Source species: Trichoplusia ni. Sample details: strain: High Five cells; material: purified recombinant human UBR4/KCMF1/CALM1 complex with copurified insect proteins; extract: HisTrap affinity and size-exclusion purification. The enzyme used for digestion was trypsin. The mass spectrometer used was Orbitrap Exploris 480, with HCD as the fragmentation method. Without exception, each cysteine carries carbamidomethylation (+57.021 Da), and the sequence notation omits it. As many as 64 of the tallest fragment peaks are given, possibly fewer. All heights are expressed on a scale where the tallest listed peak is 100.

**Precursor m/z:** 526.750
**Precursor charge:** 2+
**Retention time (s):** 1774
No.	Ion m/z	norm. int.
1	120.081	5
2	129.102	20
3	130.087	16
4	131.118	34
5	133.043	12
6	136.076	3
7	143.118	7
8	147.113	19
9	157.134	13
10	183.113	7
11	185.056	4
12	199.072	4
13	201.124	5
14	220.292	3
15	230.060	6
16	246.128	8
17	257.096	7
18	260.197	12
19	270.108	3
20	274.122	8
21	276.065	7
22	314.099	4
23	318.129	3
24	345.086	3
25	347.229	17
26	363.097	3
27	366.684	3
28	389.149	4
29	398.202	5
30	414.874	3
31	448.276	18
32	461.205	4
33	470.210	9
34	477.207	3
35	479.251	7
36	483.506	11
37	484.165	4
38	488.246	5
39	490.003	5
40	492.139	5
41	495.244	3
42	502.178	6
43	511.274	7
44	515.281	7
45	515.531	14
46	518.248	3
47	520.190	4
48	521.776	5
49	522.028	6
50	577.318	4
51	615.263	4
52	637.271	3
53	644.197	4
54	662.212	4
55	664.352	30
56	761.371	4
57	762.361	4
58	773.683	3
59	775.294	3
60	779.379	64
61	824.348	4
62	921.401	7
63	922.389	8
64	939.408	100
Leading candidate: ICDSETSLK (0.99)
PTMs: only the fixed ones | Calculated mass: 1051.4856 Da | Intensity explained: 65% | Cleavages seen: 8 of 8 | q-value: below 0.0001 | Order taken from the database: none
Assigned peaks: 147.113 is y1 +K, 260.197 is y2 +L, 347.229 is y3 +S, 448.276 is y4 +T, 577.318 is y5 +E, 664.352 is y6 +S, 779.379 is y7 +D, 939.408 is y8 +C, 470.210 is y8++, 274.122 is b2 +IC, 389.149 is b3 +D, 129.102 is y1-H2O, 130.087 is y1-NH3, 761.371 is y7-H2O, 921.401 is y8-H2O, 922.389 is y8-NH3, 461.205 is y8-H2O++, 775.294 is b7-H2O, 246.128 is a2, 183.113 is int SL-H2O, 201.124 is int SL, 276.065 is int CD, 318.129 is int SET, 345.086 is int CDS-H2O, 363.097 is int CDS, 492.139 is int CDSE, 133.043 is immonium C(cam)